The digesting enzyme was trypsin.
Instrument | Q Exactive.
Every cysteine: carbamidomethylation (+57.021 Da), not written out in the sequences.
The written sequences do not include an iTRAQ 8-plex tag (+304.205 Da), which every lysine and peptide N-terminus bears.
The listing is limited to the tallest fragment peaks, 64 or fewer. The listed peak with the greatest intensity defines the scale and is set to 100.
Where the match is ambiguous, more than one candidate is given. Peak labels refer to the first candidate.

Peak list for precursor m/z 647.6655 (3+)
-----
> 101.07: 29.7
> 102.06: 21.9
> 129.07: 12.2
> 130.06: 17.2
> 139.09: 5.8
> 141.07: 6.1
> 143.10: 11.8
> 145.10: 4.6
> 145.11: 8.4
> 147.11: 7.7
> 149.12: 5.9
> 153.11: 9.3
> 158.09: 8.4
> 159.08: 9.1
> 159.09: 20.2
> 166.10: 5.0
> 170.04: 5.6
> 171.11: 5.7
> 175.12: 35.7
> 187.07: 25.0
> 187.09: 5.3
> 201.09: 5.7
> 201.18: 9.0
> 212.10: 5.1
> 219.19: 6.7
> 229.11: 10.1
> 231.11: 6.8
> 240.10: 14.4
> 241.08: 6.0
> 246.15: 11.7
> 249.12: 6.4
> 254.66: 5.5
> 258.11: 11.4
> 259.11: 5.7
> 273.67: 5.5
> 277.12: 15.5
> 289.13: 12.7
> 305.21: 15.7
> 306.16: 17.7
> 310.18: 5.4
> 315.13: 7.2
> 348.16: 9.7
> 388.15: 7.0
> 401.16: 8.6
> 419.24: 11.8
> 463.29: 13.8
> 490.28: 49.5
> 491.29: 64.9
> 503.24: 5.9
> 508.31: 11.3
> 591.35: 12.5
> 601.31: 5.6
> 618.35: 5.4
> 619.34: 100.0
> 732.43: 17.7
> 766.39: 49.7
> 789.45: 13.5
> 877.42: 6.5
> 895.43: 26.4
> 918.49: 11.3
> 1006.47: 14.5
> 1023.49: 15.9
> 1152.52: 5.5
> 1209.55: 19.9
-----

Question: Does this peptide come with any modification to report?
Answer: None.

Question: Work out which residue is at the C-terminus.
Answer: Arginine (R)

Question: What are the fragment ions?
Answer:
175.12	y1 +R
306.16	y2 +M
419.24	y3 +L
490.28	y4 +A
766.39	y6 +FE
895.43	y7 +E
1023.49	y8 +Q
1152.52	y9 +E
1209.55	y10 +G
491.29	b1 +W
619.34	b2 +Q
732.43	b3 +I
789.45	b4 +G
918.49	b5 +E
158.09	y1-NH3
289.13	y2-NH3
601.31	y5-H2O
877.42	y7-H2O
1006.47	y8-NH3
503.24	y8-H2O 2+
463.29	a1
591.35	a2
159.08	int(GE-CO)
171.11	int(IG)
187.07	int(GE)
201.09	int(EA)
240.10	int(EQ-H2O)
249.12	int(EF-CO)
258.11	int(EQ)
259.11	int(EF-H2O)
277.12	int(EF)
348.16	int(FEA)
101.07	imm(Q)
102.06	imm(E)
159.09	imm(W)
305.21	intact tag

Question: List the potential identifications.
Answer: WQIGEQEFEALMR
Probability correct: 99%

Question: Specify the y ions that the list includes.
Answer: y1, y2, y3, y4, y6, y7, y8, y9 and y10.

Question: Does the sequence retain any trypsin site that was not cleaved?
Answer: Missed sites: 0.

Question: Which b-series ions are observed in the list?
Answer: b1, b2, b3, b4 and b5.